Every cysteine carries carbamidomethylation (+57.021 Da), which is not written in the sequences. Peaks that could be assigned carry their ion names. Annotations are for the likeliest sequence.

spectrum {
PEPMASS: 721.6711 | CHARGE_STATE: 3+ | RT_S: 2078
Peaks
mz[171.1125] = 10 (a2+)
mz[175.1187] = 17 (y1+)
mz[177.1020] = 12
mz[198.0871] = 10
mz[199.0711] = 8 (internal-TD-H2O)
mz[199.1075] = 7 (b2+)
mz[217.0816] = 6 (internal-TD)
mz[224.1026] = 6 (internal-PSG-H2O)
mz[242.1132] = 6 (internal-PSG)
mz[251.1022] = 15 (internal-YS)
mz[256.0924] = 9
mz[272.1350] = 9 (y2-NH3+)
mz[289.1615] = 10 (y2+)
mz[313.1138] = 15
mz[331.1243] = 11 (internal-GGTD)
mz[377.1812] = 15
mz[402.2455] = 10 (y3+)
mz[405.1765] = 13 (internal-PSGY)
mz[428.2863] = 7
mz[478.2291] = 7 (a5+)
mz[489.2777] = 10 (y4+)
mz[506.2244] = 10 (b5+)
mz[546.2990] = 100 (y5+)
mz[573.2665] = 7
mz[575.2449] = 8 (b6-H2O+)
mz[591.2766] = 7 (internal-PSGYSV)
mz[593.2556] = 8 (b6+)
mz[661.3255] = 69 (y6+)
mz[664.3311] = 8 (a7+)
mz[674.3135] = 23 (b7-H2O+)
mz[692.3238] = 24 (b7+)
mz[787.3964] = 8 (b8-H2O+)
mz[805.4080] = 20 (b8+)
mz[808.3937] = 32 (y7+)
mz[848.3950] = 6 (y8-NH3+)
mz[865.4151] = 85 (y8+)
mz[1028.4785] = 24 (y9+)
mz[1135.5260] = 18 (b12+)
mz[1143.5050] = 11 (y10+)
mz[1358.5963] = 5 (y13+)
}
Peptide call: TPSGYSVIGGTDYGFDGSLNR, 0.99
Monoisotopic mass: 2161.9916 Da
Precursor mass error: -0.1 ppm
Backbone bonds with an ion: 15 of 20
Protein match: Copper amine oxidase-like domain-containing protein (Cthe_2383, A3DI06)
Neutral mass: 2161.991 Da
Order not fixed by the main ion series: T1-P2, S3-Y5, G9-T11

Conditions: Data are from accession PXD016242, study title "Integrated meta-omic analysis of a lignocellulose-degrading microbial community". Sample details: organism: SEM1b microbial consortium (Ruminiclostridium thermocellum, Coprothermobacter proteolyticus, Methanothermobacter thermautotrophicus and others); material: cells from culture; medium: spruce cellulose medium; time: 13 h. The protease here was trypsin. The spectra come from Q Exactive, and fragmentation was by HCD.